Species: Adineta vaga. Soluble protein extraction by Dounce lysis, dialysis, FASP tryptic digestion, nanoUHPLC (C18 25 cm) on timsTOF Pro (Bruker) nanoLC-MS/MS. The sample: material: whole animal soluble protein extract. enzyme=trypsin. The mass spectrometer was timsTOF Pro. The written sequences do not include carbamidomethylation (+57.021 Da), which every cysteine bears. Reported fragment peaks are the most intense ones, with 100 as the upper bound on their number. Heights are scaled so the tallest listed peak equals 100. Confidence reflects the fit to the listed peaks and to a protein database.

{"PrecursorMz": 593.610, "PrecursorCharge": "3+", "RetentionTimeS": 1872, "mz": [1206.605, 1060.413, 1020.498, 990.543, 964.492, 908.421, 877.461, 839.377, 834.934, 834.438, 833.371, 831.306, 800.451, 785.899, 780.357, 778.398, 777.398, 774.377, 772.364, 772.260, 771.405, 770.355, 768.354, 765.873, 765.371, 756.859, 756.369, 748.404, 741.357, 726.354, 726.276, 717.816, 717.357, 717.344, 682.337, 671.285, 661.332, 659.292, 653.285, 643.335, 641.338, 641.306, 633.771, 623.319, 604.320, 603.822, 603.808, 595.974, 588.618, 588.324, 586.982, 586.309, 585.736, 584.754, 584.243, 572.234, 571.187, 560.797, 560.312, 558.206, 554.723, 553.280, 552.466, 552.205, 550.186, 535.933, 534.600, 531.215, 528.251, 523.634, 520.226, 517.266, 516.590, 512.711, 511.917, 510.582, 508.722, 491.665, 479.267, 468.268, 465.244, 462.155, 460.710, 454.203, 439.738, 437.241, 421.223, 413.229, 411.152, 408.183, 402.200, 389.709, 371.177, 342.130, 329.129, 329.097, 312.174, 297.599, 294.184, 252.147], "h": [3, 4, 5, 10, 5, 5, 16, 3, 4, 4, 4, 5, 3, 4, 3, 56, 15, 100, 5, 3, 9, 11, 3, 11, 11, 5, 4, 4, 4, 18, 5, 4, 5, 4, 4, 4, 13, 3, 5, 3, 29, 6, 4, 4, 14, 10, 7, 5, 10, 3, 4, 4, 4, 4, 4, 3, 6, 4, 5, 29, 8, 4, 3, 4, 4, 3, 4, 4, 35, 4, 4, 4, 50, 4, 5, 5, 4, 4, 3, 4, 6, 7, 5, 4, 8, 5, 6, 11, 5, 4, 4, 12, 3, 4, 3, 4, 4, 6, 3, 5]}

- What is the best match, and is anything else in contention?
  CAPEDSEIVHIDTHR 99%

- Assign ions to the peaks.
  * 774.377 = y13++
* 778.398 = y6
* 516.590 = y13+++
* 528.251 = y4
* 558.206 = internal PEDSE
* 641.338 = y5
* 877.461 = y7
* 661.332 = y11++
* 389.709 = y6++
* 765.873 = y13-NH3++
* 765.371 = y13-H2O++
* 413.229 = y3
* 990.543 = y8
* 603.808 = y10++
* 465.244 = internal VHID
* 717.344 = y12-NH3++
* 342.130 = internal PED
* 671.285 = internal PEDSEI
* 312.174 = y2
* 623.319 = y5-H2O
* 329.129 = b3
* 1206.605 = y10